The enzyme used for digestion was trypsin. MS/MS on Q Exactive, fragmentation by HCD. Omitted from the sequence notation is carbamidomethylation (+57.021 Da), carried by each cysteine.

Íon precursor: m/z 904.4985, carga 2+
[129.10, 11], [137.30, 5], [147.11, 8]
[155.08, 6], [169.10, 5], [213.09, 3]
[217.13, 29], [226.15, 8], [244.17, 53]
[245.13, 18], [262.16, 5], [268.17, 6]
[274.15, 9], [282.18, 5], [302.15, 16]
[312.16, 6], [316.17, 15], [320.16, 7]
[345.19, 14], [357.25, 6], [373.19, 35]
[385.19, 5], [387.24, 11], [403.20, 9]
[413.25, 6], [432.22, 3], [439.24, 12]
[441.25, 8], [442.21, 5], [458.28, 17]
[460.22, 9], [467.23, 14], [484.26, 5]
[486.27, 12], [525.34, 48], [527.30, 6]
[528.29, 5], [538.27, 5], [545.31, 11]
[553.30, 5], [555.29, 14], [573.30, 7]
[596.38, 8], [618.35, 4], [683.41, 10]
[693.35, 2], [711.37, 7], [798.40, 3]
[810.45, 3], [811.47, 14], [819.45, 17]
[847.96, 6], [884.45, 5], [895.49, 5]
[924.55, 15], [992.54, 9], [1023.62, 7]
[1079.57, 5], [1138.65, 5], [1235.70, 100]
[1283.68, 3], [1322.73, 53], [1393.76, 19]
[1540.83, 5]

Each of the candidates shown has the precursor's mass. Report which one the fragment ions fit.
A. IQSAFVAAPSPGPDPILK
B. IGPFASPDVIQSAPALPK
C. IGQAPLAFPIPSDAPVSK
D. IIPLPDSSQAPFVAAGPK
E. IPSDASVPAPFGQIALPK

Answer: B

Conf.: firm, 99%
Peaks accounted for: {"147.11": "y1", "244.17": "y2", "357.25": "y3", "525.34": "y5", "596.38": "y6", "683.41": "y7", "811.47": "y8", "924.55": "y9", "1023.62": "y10", "1138.65": "y11", "1235.70": "y12", "618.35": "y12^2", "1322.73": "y13", "1393.76": "y14", "1540.83": "y15", "819.45": "y16^2", "847.96": "y17^2", "268.17": "b3", "486.27": "b5", "573.30": "b6", "884.45": "b9", "129.10": "y1-H2O", "226.15": "y2-H2O", "810.45": "y16-H2O^2", "555.29": "b6-H2O", "458.28": "a5", "545.31": "a6", "155.08": "internal GP", "169.10": "internal AP", "213.09": "internal PD", "217.13": "internal PF-CO", "245.13": "internal PF", "282.18": "internal PAL", "302.15": "internal GPF", "312.16": "internal PDV", "316.17": "internal PFA", "373.19": "internal GPFA", "403.20": "internal PFAS", "553.30": "internal PDVIQ"}